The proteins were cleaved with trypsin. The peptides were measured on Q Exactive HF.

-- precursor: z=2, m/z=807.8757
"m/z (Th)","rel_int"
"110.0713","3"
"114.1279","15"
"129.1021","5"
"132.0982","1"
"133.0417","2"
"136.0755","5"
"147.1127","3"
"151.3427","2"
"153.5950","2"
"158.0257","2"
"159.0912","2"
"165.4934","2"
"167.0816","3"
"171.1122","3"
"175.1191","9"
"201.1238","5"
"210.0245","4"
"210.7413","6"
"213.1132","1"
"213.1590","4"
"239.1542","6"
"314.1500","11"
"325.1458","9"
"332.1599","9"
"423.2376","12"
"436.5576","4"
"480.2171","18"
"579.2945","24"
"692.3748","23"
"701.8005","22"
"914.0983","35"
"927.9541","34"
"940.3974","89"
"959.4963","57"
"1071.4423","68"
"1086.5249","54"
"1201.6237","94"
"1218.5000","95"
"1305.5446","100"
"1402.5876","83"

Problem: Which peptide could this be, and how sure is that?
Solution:
1. VIPSFMC[Carbamidomethyl]QGGDFTR (0.99)

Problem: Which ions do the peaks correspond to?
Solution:
y11	1305.5446
y10	1218.5000
y8	940.3974
y12	1402.5876
y9	1071.4423
y12^2+	701.8005
y3	423.2376
PSF-H2O internal	314.1500
y1	175.1191
PSF internal	332.1599
b2	213.1590
imm C(cam)	133.0417

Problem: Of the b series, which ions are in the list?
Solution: b2.

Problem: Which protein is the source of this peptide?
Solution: Peptidyl-prolyl cis-trans isomerase (CHLRE_13g588100v5, A8HUU9), residues 90 to 103.

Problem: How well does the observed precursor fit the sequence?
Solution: Calculated m/z 807.8738 implies an error of +2.4 ppm.